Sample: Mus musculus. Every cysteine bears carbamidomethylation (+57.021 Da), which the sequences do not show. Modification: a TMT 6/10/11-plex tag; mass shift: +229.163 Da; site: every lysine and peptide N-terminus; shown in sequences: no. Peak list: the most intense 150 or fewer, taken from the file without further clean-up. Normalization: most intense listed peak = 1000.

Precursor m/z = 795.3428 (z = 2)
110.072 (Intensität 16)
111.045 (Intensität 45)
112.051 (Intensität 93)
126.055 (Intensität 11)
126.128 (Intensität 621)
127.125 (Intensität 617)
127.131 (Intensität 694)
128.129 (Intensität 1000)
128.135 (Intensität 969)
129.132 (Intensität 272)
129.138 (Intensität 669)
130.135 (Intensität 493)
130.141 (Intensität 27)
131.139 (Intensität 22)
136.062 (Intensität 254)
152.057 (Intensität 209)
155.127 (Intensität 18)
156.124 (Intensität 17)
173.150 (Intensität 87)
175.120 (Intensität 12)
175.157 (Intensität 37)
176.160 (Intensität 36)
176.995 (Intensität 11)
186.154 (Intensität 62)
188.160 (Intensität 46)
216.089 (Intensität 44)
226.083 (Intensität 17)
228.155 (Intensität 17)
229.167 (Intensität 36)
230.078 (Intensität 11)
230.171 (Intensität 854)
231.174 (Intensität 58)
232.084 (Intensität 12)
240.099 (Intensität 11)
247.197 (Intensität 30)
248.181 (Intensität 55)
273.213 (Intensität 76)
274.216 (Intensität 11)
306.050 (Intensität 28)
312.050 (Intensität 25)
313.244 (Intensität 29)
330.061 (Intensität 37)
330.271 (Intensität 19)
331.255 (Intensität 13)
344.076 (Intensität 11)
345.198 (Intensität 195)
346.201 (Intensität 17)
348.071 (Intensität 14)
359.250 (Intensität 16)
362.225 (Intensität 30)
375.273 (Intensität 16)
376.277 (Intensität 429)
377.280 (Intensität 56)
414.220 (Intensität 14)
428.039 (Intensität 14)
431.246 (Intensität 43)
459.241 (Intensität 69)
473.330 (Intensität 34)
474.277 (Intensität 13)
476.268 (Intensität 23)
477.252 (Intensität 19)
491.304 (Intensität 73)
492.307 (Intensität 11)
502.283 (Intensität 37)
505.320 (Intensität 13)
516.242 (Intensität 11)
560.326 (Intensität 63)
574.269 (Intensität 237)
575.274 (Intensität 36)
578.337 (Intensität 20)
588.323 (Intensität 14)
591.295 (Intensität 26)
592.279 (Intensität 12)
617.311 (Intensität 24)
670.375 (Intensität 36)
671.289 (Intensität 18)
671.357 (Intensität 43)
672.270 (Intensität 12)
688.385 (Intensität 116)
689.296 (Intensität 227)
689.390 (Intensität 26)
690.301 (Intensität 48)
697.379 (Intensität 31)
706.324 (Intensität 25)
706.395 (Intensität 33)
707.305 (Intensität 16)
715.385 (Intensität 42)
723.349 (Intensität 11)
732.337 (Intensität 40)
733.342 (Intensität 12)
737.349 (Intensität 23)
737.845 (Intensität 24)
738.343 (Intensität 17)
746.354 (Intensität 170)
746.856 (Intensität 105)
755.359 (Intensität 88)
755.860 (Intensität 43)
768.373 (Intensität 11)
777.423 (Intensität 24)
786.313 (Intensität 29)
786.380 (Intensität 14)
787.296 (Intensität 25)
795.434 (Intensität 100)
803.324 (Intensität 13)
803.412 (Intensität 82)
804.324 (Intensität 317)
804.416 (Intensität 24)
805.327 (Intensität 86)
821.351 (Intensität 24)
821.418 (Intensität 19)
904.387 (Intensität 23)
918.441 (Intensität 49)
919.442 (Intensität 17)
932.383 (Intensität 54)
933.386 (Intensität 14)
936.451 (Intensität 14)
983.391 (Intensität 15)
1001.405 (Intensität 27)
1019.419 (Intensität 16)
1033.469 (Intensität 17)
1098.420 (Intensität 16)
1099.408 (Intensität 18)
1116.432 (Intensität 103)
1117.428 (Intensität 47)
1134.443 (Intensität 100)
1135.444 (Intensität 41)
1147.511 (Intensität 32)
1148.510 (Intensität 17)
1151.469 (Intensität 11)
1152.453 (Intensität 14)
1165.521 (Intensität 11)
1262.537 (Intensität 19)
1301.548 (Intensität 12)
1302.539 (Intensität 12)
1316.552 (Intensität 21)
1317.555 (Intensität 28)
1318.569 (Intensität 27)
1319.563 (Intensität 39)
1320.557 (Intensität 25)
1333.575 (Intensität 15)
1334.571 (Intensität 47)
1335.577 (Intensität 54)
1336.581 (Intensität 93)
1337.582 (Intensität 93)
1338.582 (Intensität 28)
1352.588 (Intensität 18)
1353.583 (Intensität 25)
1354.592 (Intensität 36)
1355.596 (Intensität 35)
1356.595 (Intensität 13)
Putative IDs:
- DNDDDQS[+79.9663]DK 0.99
PTMs: phosphorylation on S7; Molecular formula: C54[13C]8H99N14[15N]2O30P; Theoretical neutral mass: 1588.6660 Da; Backbone bonds with an ion: 8 of 8; Organism: Mus musculus; Residues the ladder does not order: none
Identified fragments: 128.129 reporter, 128.135 reporter, 230.171 intact tag, 127.131 reporter, 129.138 reporter, 126.128 reporter, 127.125 reporter, 130.135 reporter, 376.277 y1, 804.324 b5, 129.132 reporter, 574.269 b3, 689.296 b4, 345.198 b1, 746.354 parent-H3PO4^2, 688.385 y4-H3PO4, 746.856 parent-H3PO4^2 isotope, 1116.432 b8-H3PO4, 805.327 b5 isotope, 803.412 y5-H3PO4, 491.304 y2, 459.241 b2, 560.326 y3-H3PO4, 231.174 intact tag isotope, 377.280 y1 isotope, 932.383 b6, 918.441 y6-H3PO4, 690.301 b4 isotope, 1117.428 b8-H3PO4 isotope, 431.246 a2, 575.274 b3 isotope, 1147.511 y8-H3PO4, 1001.405 b7-H3PO4, 130.141 reporter, 689.390 y4-H3PO4 isotope, 787.296 b5-NH3, 804.416 y5-H3PO4 isotope, 904.387 a6, 131.139 reporter, 671.289 b4-H2O, 1033.469 y7-H3PO4, 346.201 b1 isotope, 1148.510 y8-H3PO4 isotope, 919.442 y6-H3PO4 isotope, 359.250 y1-NH3, 933.386 b6 isotope, 474.277 y2-NH3, 672.270 b4-NH3, 230.078 internal-ND, 492.307 y2 isotope